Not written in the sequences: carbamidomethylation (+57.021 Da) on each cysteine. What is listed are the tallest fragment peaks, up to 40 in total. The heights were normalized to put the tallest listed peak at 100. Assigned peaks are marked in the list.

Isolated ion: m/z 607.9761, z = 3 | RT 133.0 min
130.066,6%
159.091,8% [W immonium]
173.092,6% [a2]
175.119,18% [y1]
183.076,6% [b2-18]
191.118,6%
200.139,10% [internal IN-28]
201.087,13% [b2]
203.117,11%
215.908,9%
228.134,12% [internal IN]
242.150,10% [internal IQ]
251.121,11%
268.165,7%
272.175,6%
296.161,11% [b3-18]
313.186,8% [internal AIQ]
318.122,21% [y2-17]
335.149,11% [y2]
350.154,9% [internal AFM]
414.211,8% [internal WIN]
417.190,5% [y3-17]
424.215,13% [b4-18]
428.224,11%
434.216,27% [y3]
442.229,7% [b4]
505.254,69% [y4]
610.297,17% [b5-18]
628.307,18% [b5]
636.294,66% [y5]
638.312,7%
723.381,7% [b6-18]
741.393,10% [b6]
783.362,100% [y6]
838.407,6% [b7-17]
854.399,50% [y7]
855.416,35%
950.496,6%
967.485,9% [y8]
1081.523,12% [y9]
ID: EAIQWINIAFMAVCR
Match probability: 0.99
Not ruled out: none close
Chemical formula: C82H128N22O21S2
Monoisotopic mass: 1820.9066 Da
Error: -0.1 ppm
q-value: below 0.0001
Species: Streptococcus mutans
Precursor neutral mass: 1820.906 Da
Stretches of unproven order: E1-A2, I3-Q4

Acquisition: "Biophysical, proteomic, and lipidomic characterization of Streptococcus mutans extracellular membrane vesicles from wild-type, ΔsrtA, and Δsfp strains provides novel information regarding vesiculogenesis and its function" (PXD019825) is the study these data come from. Species sampled: Streptococcus mutans serotype C. Experimental condition: material: cytoplasmic membrane; medium: Terleckyj defined medium; genotype: wild type. The protease used was trypsin. MS used: Q Exactive HF.